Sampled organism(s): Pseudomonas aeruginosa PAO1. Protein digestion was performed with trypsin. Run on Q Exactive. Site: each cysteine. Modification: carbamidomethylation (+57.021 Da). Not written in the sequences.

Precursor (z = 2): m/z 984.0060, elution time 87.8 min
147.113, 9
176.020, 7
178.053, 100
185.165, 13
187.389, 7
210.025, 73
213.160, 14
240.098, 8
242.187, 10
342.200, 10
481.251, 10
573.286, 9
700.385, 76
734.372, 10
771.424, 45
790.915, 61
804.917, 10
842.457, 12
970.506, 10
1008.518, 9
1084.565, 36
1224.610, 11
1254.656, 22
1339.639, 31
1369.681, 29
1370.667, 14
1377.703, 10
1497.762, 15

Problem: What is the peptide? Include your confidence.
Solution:
#1 LVEQGADGLNQAAPDELVK | very strong, 99%

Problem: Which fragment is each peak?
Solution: y1 = 147.11, y6 = 700.39, y7 = 771.42, y8 = 842.46, y9 = 970.51, y10 = 1084.57, y12 = 1254.66, y13 = 1369.68, y15 = 1497.76, b2 = 213.16, b3 = 342.20, a2 = 185.17

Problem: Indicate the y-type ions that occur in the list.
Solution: y1, y6, y7, y8, y9, y10, y12, y13 and y15.